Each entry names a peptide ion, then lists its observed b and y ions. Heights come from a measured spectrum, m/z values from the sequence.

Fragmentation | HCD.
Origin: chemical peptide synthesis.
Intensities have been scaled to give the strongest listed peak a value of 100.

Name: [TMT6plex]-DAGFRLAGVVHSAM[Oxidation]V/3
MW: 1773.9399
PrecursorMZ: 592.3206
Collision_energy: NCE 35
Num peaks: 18
118.086 1 y1
265.122 13 y2
336.159 3 y3
345.197 8 b1
388.716 5 b5(2+)
416.234 2 b2
423.191 1 y4
473.256 3 b3
480.777 2 b7(2+)
509.288 4 b8(2+)
558.822 33 b9(2+)
608.356 100 b10(2+)
620.324 1 b4
676.885 22 b11(2+)
720.401 11 b12(2+)
755.920 4 b13(2+)
1116.636 3 b9
1215.705 4 b10

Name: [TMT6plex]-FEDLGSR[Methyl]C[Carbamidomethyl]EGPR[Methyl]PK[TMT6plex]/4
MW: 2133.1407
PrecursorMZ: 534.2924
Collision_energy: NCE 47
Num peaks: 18
237.168 10 y2(2+)
370.753 3 y4(2+)
376.276 37 y1
377.239 18 b1
399.263 28 y5(2+)
463.785 6 y6(2+)
473.328 83 y2
505.287 19 y11(3+)
506.281 29 b2
524.785 4 b7(2+)
543.800 15 y7(2+)
621.308 100 b3
669.321 13 b9(2+)
697.832 13 b10(2+)
734.392 8 b4
746.359 4 b11(2+)
791.414 12 b5
878.446 5 b6

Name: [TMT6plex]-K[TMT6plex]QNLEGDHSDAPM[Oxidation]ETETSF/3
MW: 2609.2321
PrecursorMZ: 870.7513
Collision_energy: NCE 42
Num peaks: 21
166.086 12 y1
253.118 10 y2
294.218 2 b1(2+)
358.247 3 b2(2+)
415.268 8 b3(2+)
471.810 5 b4(2+)
536.332 18 b5(2+)
564.843 4 b6(2+)
587.428 7 b1
622.356 100 b7(2+)
690.885 17 b8(2+)
715.487 3 b2
734.401 11 b9(2+)
791.915 66 b10(2+)
827.433 14 b11(2+)
829.530 7 b3
875.960 2 b12(2+)
942.614 5 b4
1071.656 6 b5
1128.678 1 b6
1243.705 11 b7

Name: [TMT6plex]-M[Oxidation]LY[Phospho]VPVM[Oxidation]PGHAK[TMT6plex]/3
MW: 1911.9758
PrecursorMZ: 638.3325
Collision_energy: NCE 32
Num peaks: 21
292.690 30 y3(2+)
321.200 9 y4(2+)
369.727 100 y5(2+)
376.276 19 y1
377.206 4 b1
443.244 40 y6(2+)
447.313 36 y2
490.290 3 b2
541.305 9 y8(2+)
584.372 16 y3
641.393 10 y4
733.319 9 b3
733.842 2 b10(2+)
738.446 57 y5
768.896 1 y11(2+)
832.388 44 b4
885.481 3 y6
929.440 1 b5
1028.509 15 b6
1081.603 1 y8
1175.544 7 b7

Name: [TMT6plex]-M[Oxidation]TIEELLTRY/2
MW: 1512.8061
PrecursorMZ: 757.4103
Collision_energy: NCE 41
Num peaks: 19
182.081 4 y1
338.182 15 y2
377.206 9 b1
439.230 15 y3
478.253 9 b2
552.314 12 y4
569.311 2 y9(2+)
591.337 6 b3
665.398 46 y5
666.873 2 b9(2+)
720.380 17 b4
794.441 38 y6
849.423 34 b5
923.483 19 y7
962.507 13 b6
1036.567 100 y8
1075.591 3 b7
1137.615 33 y9
1176.638 4 b8

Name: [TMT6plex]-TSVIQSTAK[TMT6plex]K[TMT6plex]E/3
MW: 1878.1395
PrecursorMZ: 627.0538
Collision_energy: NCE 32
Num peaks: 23
331.218 35 b1
418.250 27 b2
431.792 14 y3(2+)
467.310 21 y4(2+)
505.318 23 y2
517.318 63 b3
517.834 18 y5(2+)
561.350 37 y6(2+)
625.379 59 y7(2+)
630.402 58 b4
681.922 77 y8(2+)
687.922 38 b9(2+)
731.456 28 y9(2+)
758.461 30 b5
774.972 100 y10(2+)
845.493 15 b6
933.613 13 y4
946.541 8 b7
1017.578 7 b8
1034.661 15 y5
1121.693 21 y6
1249.752 14 y7
1362.836 6 y8

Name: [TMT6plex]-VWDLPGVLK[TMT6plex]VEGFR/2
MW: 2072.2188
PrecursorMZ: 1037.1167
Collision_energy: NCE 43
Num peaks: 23
175.119 14 y1
322.187 2 y2
329.239 56 b1
379.209 26 y3
508.251 5 y4
515.318 12 b2
607.320 4 y5
630.345 100 b3
665.906 6 y10(2+)
722.448 3 y11(2+)
733.960 1 b9(2+)
743.429 9 b4
897.503 4 b6
964.578 3 y6
996.572 2 b7
1077.662 3 y7
1109.656 1 b8
1176.730 2 y8
1233.752 3 y9
1330.804 14 y10
1443.889 12 y11
1558.915 2 y12
1744.995 1 y13

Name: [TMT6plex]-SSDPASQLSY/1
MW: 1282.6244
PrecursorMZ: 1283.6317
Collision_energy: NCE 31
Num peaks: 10
317.202 4 b1
404.234 4 b2
519.261 100 b3
616.314 3 b4
687.351 14 b5
765.378 5 y7
774.383 13 b6
902.442 29 b7
1015.526 20 b8
1102.558 10 b9

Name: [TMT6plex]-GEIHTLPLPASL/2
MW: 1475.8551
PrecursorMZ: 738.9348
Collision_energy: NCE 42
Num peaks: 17
110.071 42 imm H
132.102 7 y1
219.134 33 y2
287.192 5 b1
290.171 11 y3
387.224 58 y4
416.234 93 b2
440.758 21 b6(2+)
489.285 16 b7(2+)
500.308 5 y5
529.318 100 b3
545.827 4 b8(2+)
666.377 54 b4
767.425 39 b5
880.509 18 b6
977.562 5 b7
1090.646 2 b8

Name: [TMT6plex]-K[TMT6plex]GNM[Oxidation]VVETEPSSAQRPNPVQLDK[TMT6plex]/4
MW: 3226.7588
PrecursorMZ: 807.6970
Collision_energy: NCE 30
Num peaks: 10
376.276 17 y1
502.802 17 b5(2+)
552.336 17 b6(2+)
616.857 17 b7(2+)
731.902 50 b9(2+)
791.449 33 y12(2+)
883.492 100 y14(2+)
951.504 17 b22(3+)
998.537 17 y16(2+)
1063.058 33 y17(2+)

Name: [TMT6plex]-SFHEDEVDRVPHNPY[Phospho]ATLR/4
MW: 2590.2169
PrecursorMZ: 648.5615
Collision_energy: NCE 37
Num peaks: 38
175.119 50 y1
288.203 8 y2
301.168 41 b3(2+)
317.202 16 b1
365.690 22 b4(2+)
389.251 8 y3
400.689 90 y6(2+)
423.203 40 b5(2+)
448.884 33 b9(3+)
457.710 9 y7(2+)
460.288 17 y4
464.271 61 b2
481.907 19 b10(3+)
487.724 28 b6(2+)
514.258 30 b11(3+)
539.935 4 y13(3+)
559.944 16 b12(3+)
574.766 5 y9(2+)
594.772 7 b8(2+)
597.959 29 b13(3+)
601.330 29 b3
664.305 11 y16(3+)
672.823 35 b9(2+)
702.351 10 y11(2+)
703.317 16 y5
722.357 35 b10(2+)
730.372 8 b4
759.864 9 y12(2+)
770.883 10 b11(2+)
800.370 100 y6
809.398 14 y13(2+)
839.413 26 b12(2+)
845.399 15 b5
873.920 9 y14(2+)
896.434 30 b13(2+)
914.413 17 y7
931.433 6 y15(2+)
1148.525 6 y9

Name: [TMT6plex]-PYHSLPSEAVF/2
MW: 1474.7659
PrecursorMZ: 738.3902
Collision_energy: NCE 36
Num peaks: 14
166.086 8 y1
265.155 5 y2
414.234 21 b5(2+)
462.761 7 b6(2+)
490.286 18 b2
506.277 7 b7(2+)
570.798 19 b8(2+)
606.317 11 b9(2+)
627.345 28 b3
655.851 2 b10(2+)
714.377 75 b4
827.461 100 b5
1140.589 12 b8
1211.626 5 b9